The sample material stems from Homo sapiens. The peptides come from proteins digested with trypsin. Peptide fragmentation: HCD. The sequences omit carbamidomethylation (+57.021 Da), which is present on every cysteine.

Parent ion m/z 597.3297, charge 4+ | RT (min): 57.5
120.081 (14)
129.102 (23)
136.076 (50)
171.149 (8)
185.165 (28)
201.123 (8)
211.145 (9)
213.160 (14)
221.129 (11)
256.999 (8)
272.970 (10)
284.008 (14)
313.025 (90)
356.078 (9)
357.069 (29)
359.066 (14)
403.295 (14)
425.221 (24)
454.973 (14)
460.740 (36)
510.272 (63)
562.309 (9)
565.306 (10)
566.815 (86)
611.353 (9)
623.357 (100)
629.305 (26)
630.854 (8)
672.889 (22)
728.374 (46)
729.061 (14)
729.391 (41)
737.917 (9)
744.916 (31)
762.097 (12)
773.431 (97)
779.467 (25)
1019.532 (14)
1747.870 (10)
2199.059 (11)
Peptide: YSHVAAVLGGSVLLVAGGYSGRPR
Confidence: 0.90
Chemical formula: C107H172N32O30
Calculated monoisotopic mass: 2385.2917 Da
Error: -0.8 ppm
Explained intensity: 60%
From protein: Multiple epidermal growth factor-like domains protein 8 (MEGF8, Q7Z7M0)
Stretches of unproven order: Y1-A6, G10-S11, G17-R24
Fragment ions: imm Y (136.076), int. VL-28 (185.165), int. VL (213.160), y8^2 (425.221), y9^2 (460.740), y10^2 (510.272), y11^2 (566.815), y12^2 (623.357), b6 (629.305), y13^2 (672.889), b7 (728.374), y15^2 (744.916), y16^2 (773.431), y10 (1019.532)